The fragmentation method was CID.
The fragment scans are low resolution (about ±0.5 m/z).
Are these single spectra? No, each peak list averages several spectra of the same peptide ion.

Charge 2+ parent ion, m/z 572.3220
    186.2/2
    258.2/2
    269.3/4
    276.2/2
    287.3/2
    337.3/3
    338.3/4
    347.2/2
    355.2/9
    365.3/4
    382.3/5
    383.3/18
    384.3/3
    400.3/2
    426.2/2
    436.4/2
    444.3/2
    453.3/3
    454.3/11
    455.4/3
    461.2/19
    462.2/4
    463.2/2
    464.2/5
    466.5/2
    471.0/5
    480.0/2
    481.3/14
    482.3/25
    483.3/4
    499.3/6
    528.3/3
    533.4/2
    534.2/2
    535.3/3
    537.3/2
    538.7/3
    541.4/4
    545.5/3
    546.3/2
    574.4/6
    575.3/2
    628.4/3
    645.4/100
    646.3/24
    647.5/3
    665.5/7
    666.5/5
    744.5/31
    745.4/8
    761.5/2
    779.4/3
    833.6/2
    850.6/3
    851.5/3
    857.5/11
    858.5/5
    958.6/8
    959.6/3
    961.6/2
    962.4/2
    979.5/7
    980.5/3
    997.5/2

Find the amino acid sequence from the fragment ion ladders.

Precursor: m/z 572.3220; charge: 2+; neutral mass: 1142.629 Da.

The y ladder begins at 19.018 (water plus a proton) and is read from the C-terminus:
y2 276.2: +257.2 = possibly A + W, or E + K/Q, or R + T
y3 347.2: +71.0 = A
y4 461.2: +114.0 = N
y5 574.4: +113.2 = L/I
y6 645.4: +71.0 = A
y7 744.5: +99.1 = V
y8 857.5: +113.0 = L/I
y9 958.6: +101.1 = T
Gap from the last y ion to MH+: 185.0 = possibly A + N, or G + K/Q

The b series goes from the N-terminus, and its starting value is a proton (1.007):
b 287.3: +286.3 = a gap, left open
b 400.3: +113.0 = L/I
b 499.3: +99.0 = V
b 997.5: +498.2 = a gap, left open
How far from the last b ion to MH+ minus water? 128.1 = K/Q

Given the precursor mass, the b ion at 997.5 and the y ion at 276.2 break bonds that are 129.1 apart: E

Sequence with mass gaps: {185.0}TLVALNAE(K/Q). Mass does not tell L from I, so L stands for either.

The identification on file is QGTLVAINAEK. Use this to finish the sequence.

185.0 Da is QG, whose residues add up to 185.080.
Its calculated mass is 1142.630 Da, and the precursor gives 1142.629.

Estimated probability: 0.99
Interpreted peaks:
* 269.3 = b3-H2O
* 276.2 = y2
* 287.3 = b3
* 347.2 = y3
* 382.3 = b4-H2O
* 383.3 = b4-NH3
* 384.3 = b4-NH3 13C
* 400.3 = b4
* 444.3 = y4-NH3
* 461.2 = y4
* 462.2 = y4 13C
* 481.3 = b5-H2O
* 482.3 = b5-NH3
* 483.3 = b5-NH3 13C
* 499.3 = b5
* 574.4 = y5
* 575.3 = y5 13C
* 628.4 = y6-NH3
* 645.4 = y6
* 646.3 = y6 13C
* 665.5 = b7-H2O
* 744.5 = y7
* 745.4 = y7 13C
* 779.4 = b8-H2O
* 850.6 = b9-H2O
* 857.5 = y8
* 858.5 = y8 13C
* 958.6 = y9
* 959.6 = y9 13C
* 979.5 = b10-H2O
* 997.5 = b10